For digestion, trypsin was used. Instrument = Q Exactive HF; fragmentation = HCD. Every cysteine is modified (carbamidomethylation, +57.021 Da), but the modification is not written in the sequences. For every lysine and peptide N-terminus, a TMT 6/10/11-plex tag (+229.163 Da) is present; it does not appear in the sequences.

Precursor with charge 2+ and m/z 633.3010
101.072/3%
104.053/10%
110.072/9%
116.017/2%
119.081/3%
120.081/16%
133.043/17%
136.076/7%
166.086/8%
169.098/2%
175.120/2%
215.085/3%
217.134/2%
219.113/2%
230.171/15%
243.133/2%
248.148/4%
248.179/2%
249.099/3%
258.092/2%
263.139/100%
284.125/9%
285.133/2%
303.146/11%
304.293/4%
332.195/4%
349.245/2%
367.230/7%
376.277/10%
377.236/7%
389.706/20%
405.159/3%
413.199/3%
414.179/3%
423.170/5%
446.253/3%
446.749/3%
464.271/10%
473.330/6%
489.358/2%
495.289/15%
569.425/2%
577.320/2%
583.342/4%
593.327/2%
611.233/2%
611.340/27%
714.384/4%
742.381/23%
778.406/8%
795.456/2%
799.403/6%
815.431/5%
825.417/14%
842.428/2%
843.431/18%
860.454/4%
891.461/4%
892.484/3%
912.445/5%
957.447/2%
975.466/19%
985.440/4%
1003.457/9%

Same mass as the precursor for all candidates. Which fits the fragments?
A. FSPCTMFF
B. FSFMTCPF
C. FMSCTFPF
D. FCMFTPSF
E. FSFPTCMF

Choose B, FSFMTCPF. Matched b and y ion counts: 3 for A, 9 for B, 4 for C, 2 for D and 4 for E.

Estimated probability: 0.99
Interpreted peaks: 104.053 = Imm-M, 120.081 = Imm-F, 133.043 = Imm-C(cam), 166.086 = y1+, 230.171 = tag ion, 258.092 = internal CP, 263.139 = y2+, 349.245 = a1+, 377.236 = b1+, 405.159 = y3-H2O+, 423.170 = y3+, 464.271 = b2+, 583.342 = a3+, 593.327 = b3-H2O+, 611.340 = b3+, 714.384 = a4+, 742.381 = b4+, 815.431 = a5+, 825.417 = b5-H2O+, 843.431 = b5+, 975.466 = a6+, 985.440 = b6-H2O+, 1003.457 = b6+